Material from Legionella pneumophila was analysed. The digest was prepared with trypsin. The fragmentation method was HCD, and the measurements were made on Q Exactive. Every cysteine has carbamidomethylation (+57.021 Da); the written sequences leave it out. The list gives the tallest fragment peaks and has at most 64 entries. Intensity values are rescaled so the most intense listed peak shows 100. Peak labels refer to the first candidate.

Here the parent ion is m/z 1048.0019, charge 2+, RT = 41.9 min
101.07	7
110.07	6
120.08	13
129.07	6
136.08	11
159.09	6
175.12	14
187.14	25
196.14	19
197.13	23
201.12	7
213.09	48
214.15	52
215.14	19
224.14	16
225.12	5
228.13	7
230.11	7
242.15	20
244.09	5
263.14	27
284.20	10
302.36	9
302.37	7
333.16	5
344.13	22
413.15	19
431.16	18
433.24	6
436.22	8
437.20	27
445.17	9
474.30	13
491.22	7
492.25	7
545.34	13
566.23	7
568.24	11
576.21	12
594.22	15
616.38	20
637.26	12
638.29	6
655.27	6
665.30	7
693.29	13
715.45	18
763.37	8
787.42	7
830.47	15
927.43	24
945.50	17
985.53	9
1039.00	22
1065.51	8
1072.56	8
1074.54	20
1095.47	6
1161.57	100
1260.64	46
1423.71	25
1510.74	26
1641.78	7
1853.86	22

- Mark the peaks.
  175.12 -> y1, 474.30 -> y4, 545.34 -> y5, 616.38 -> y6, 715.45 -> y7, 830.47 -> y8, 945.50 -> y9, 1074.54 -> y10, 1161.57 -> y11, 1260.64 -> y12, 1423.71 -> y13, 1510.74 -> y14, 1641.78 -> y15, 1853.86 -> y17, 927.43 -> y17²⁺, 242.15 -> b2, 224.14 -> b2-H2O, 225.12 -> b2-NH3, 436.22 -> b4-H2O, 437.20 -> b4-NH3, 568.24 -> b5-NH3, 655.27 -> b6-NH3, 101.07 -> a1, 214.15 -> a2, 1039.00 -> prec-H2O²⁺, 201.12 -> SL internal, 213.09 -> PD internal, 230.11 -> AAS internal, 263.14 -> YV internal, 344.13 -> PDM internal, 431.16 -> PDMS internal, 594.22 -> PDMSY internal, 693.29 -> PDMSYV internal, 136.08 -> immonium Y

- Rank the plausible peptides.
  QLPDMSYVSEDDVAASLVR
Posterior probability: 0.99

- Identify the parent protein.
  Succinate dehydrogenase flavoprotein subunit (sdhA, A0AAN5KTJ4), residues 426 to 444.